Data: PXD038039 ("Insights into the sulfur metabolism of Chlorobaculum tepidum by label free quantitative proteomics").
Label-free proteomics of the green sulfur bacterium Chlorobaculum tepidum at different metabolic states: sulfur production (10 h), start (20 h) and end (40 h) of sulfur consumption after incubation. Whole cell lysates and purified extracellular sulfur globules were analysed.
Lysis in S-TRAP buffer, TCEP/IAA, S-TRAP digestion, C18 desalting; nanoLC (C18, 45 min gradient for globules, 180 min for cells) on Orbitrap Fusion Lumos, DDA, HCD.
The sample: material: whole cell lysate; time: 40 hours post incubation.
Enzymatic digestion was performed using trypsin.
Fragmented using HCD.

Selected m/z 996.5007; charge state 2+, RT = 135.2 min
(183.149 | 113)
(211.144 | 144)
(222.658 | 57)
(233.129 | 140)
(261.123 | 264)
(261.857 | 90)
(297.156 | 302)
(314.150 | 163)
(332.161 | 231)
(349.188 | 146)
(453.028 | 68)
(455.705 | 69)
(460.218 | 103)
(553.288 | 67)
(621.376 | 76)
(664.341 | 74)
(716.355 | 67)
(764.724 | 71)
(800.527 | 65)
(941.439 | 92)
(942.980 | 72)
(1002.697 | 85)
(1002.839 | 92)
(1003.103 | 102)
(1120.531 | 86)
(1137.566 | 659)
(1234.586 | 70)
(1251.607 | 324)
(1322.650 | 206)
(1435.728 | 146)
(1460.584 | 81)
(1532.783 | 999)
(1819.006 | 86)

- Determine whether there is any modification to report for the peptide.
  No, none.

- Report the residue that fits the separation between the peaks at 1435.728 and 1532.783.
  The residue mass of proline (P) is 97.053, which matches the gap of 97.055.

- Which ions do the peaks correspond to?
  [(183.149, "int(PL-CO)"), (211.144, "int(PL)"), (233.129, "a2"), (261.123, "b2"), (297.156, "int(PAQ)"), (314.150, "b3-H2O"), (332.161, "b3"), (460.218, "b4"), (664.341, "y5"), (941.439, "y7"), (1120.531, "y9-NH3"), (1137.566, "y9"), (1234.586, "y10-NH3"), (1251.607, "y10"), (1322.650, "y11"), (1435.728, "y12"), (1532.783, "y13")]

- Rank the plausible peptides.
  YPAQPLANPVYNINFDR - 0.99

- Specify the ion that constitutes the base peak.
  The peak at m/z 1532.783 comes from y13, that is, the last 13 residues (PLANPVYNINFDR), charge 1+.

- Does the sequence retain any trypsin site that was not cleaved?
  Zero missed sites.

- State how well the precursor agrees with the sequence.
  The mass error is -1.6 ppm, as the calculated m/z is 996.5023.

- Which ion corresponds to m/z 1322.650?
  m/z 1322.650 is y11: the last 11 residues (ANPVYNINFDR), charge 1+.